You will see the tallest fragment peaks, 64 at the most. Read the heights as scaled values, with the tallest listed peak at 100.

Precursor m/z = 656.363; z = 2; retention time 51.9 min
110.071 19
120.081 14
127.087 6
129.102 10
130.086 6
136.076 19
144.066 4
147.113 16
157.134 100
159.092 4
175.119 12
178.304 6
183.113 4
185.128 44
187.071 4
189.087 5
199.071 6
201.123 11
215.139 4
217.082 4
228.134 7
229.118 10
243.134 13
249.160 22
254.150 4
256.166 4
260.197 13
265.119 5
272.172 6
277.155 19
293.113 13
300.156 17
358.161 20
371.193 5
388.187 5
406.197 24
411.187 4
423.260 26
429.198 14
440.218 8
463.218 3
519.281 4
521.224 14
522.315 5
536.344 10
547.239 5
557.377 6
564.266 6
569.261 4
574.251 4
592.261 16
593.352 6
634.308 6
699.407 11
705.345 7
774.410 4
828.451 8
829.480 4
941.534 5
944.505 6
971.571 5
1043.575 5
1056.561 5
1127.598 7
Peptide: ALADLEYIYIK, secure
Mods: none; Calculated mass: 1310.7122 Da; Share of listed intensity explained: 72%; Cleavages seen: 9 of 10; Protein match: Basement membrane-specific heparan sulfate proteoglycan core protein (O3P69_003490, A0AAW0UMJ9); Position in protein: 557-567; Taxon: Scylla paramamosain; Observed mass: 1310.711 Da; Termini: one end was not made by the enzyme
Peaks accounted for:
- 129.102: y1-H2O
- 130.086: y1-NH3
- 136.076: Y immonium
- 147.113: y1
- 157.134: a2
- 185.128: b2
- 187.071: internal-AD
- 201.123: internal-DL-CO
- 215.139: internal-LE-CO
- 229.118: internal-DL
- 243.134: internal-LE
- 249.160: internal-YI-CO
- 256.166: b3
- 260.197: y2
- 265.119: internal-EY-CO
- 277.155: internal-YI
- 293.113: internal-EY
- 300.156: internal-LAD
- 358.161: internal-DLE
- 371.193: b4
- 388.187: internal-LEY-H2O
- 406.197: internal-LEY
- 423.260: y3
- 429.198: internal-ADLE
- 440.218: internal-YIY
- 519.281: internal-LEYI
- 521.224: internal-DLEY
- 536.344: y4
- 569.261: internal-EYIY
- 699.407: y5
- 828.451: y6
- 941.534: y7
- 1056.561: y8
- 1127.598: y9

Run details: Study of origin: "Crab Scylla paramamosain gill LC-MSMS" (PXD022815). Taxonomy: Scylla paramamosain. The enzyme used for digestion was trypsin. The measurements used Orbitrap Fusion Lumos as the mass spectrometer and HCD for fragmentation.